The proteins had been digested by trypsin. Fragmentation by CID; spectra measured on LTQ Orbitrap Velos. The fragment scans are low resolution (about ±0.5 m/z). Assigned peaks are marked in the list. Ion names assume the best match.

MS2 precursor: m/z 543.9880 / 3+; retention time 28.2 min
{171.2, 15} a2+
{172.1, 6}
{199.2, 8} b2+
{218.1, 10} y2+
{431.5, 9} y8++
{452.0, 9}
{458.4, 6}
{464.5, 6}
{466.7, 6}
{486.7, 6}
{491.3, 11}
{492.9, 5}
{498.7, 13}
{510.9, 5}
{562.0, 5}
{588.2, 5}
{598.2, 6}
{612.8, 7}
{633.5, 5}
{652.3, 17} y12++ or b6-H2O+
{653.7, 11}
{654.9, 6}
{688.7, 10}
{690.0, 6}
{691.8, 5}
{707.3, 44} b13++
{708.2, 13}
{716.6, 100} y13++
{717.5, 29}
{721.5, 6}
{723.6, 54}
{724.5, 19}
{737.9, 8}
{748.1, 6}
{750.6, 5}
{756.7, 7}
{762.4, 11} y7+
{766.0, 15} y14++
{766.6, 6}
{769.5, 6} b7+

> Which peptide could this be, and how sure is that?
VVETLKVVEASKEAK [0.99]

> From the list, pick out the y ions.
y2, y7, y8, y13 and y14.

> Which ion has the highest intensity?
m/z 716.6 is due to y13++, that is, the last 13 residues (ETLKVVEASKEAK), charge 2+.

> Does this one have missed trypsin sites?
Missed after K6 and K12; count 2.

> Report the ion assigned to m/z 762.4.
m/z: 762.4 | Ion: y7+ | Description: the last 7 residues (EASKEAK), charge 1+